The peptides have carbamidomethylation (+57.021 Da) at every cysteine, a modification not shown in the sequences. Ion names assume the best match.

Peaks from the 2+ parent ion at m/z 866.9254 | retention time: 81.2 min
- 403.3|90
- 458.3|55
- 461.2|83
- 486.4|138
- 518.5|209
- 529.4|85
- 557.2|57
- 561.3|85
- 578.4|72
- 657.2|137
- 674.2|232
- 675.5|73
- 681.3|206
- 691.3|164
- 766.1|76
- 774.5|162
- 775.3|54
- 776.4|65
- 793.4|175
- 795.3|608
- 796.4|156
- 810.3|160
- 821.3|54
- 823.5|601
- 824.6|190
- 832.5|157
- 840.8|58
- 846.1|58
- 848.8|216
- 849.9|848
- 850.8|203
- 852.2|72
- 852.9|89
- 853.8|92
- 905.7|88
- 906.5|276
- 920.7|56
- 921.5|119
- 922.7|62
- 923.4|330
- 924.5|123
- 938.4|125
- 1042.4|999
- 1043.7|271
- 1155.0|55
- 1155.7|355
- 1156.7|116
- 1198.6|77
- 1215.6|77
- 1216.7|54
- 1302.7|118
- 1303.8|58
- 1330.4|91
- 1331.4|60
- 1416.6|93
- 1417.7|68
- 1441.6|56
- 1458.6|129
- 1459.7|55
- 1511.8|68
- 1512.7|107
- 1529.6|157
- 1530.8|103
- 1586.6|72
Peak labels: 1042.4 y9, 1155.7 y10 +I, 1302.7 y11 +F, 1416.6 y12 +N, 774.5 y13(2+) +M, 691.3 b6, 561.3 b5-NH3, 674.2 b6-NH3, 776.4 a7, 1156.7 y10 iso1, 1303.8 y11 iso1, 1417.7 y12 iso1
Ranked matches:
* GQMNFILQNYDQAGK(+6) (60%)
Precursor neutral mass: 1731.836 Da

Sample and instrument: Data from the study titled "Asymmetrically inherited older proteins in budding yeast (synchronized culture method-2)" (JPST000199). Source organism: Saccharomyces cerevisiae. The study seeks yeast proteins whose older copies are preferentially retained by mother cells at division, which may contribute to replicative aging. Virgin G1 cells were grown through one synchronized cycle while newly synthesized proteins were labelled with stable-isotope amino acids; mother and daughter cells were then separated and their proteomes analysed in three datasets, each fractionated. Conditions of this sample: run type: fraction series; material: mother cells; time: one synchronized cell cycle from virgin G1 cells; fraction: 12. Protease for the digest: trypsin. Measurements were performed with LTQ Orbitrap as the instrument. Fragment masses are of low resolution, good to about 0.5 m/z.